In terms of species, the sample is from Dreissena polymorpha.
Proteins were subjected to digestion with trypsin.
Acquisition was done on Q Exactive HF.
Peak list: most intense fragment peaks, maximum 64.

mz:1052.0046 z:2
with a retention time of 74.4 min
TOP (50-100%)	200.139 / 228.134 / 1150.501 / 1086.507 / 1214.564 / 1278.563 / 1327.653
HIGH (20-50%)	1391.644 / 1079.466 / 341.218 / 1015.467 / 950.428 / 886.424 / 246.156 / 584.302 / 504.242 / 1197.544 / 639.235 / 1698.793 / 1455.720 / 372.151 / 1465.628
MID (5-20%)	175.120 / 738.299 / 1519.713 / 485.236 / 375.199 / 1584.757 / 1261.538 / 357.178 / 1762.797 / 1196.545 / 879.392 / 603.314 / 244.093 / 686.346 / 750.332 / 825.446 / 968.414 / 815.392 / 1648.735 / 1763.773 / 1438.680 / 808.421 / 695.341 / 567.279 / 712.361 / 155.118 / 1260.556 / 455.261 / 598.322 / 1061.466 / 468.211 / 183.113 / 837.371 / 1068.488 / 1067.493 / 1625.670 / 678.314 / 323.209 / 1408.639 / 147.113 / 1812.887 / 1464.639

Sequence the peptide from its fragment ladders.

Converting the precursor at m/z 1052.0046 (2+) to neutral mass gives 2101.995 Da.

Beginning at water plus a proton (19.018), read the y ions from the C-terminus:
y1 175.120: +156.102 = R
y2 246.156: +71.036 = A
y3 375.199: +129.043 = E
y4 504.242: +129.043 = E
y5 603.314: +99.072 = V
y7 879.392: +276.078 = a gap that could be E + M(+15.99)
y8 950.428: +71.036 = A
y9 1079.466: +129.038 = E
y10 1150.501: +71.035 = A
y11 1278.563: +128.062 = Q
y12 1391.644: +113.081 = L/I
y13 1519.713: +128.069 = Q
y15 1762.797: +243.084 = a gap that could be D + Q, or E + N, or G + W
How far from the last y ion to MH+? 340.20 = a stretch of undetermined residues

With a proton (1.007) as the starting point, the b ladder from the N-terminus reads:
b2 228.134: +227.127 = a gap that could be A + R, or L/I + N, or Q + V
b3 341.218: +113.084 = L/I
b4 455.261: +114.043 = N
b5 584.302: +129.041 = E
b6 712.361: +128.059 = Q
b7 825.446: +113.085 = L/I

From these steps alone: <gap 227.127>LNEQLQAEA<gap 276.078>VEEAR. Leu and Ile weigh the same, so both are written L.

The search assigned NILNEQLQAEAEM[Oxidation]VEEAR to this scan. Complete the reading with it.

227.127 = NI (calculated 227.127)
276.078 = EM[Oxidation] (calculated 276.078)
Calculated mass 2101.995 Da; observed 2101.995 Da.

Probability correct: 99%
Fragment assignments: 175.120 (y1); 200.139 (a2); 228.134 (b2); 244.093 (int(NE)); 246.156 (y2); 323.209 (b3-H2O); 341.218 (b3); 357.178 (int(LNE)); 372.151 (int(NEQ)); 375.199 (y3); 455.261 (b4); 485.236 (int(LNEQ)); 504.242 (y4); 567.279 (b5-NH3); 584.302 (b5); 603.314 (y5); 686.346 (y6-CH4SO); 695.341 (b6-NH3); 712.361 (b6); 808.421 (b7-NH3); 815.392 (y7-CH4SO); 825.446 (b7); 879.392 (y7); 886.424 (y8-CH4SO); 950.428 (y8); 1015.467 (y9-CH4SO); 1061.466 (y9-H2O); 1079.466 (y9); 1086.507 (y10-CH4SO); 1150.501 (y10); 1214.564 (y11-CH4SO); 1260.556 (y11-H2O); 1261.538 (y11-NH3); 1278.563 (y11); 1327.653 (y12-CH4SO); 1391.644 (y12); 1519.713 (y13); 1584.757 (y14-CH4SO); 1648.735 (y14); 1698.793 (y15-CH4SO); 1762.797 (y15)